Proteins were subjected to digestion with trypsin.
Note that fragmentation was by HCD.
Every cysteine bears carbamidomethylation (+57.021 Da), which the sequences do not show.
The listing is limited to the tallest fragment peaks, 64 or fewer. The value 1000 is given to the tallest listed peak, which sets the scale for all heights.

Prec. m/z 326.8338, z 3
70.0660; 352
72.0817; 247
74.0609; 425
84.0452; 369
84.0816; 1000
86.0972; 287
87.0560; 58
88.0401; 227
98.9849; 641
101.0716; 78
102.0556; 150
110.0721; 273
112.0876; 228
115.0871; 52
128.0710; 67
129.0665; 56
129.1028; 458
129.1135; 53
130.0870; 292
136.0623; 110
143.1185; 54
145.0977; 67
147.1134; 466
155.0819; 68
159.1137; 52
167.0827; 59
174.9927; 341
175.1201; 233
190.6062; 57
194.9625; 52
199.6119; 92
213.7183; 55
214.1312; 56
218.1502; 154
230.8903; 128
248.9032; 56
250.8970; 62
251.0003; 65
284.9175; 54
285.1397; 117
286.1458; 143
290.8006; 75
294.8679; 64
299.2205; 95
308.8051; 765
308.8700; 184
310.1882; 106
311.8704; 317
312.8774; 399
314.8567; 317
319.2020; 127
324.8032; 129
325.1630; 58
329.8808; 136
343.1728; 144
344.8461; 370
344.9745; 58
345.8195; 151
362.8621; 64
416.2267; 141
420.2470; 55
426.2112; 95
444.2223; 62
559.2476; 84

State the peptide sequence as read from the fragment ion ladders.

The precursor appears at m/z 326.8338 with charge 3+; its neutral mass is 977.480 Da.

Series: y; read from: C-terminus; start: water plus a proton (19.018):
y1 147.1134: +128.0956 = K
y2 218.1502: +71.0368 = A
y3 319.2020: +101.0518 = T
y4 420.2470: +101.0450 = T
What is left from the last y ion to MH+: 558.24 = an open gap

b series, read from the N-terminus, beginning at a proton (1.007):
b2 286.1458: +285.1385 = tentatively E + R, or V + W, order unknown
b3 343.1728: +57.0270 = G
b4 444.2223: +101.0495 = T
b5 559.2476: +115.0253 = D

What the steps support is [285.1385 Da]GTDTTAK; they leave the rest open.

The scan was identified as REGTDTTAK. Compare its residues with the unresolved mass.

RE accounts for the 285.1385 gap (calc. 285.144).
Calculated mass 977.478 Da; observed 977.480 Da.

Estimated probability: 0.99
Peak annotations: 74.0609 = y1²⁺, 84.0452 = immonium E-H2O, 84.0816 = immonium K-NH3, 88.0401 = immonium D, 102.0556 = immonium E, 112.0876 = immonium R-NH3, 129.1028 = y1-H2O, 129.1135 = a1, 130.0870 = y1-NH3, 147.1134 = y1, 218.1502 = y2, 286.1458 = b2, 319.2020 = y3, 325.1630 = b3-H2O, 343.1728 = b3, 416.2267 = a4, 420.2470 = y4, 426.2112 = b4-H2O, 444.2223 = b4, 559.2476 = b5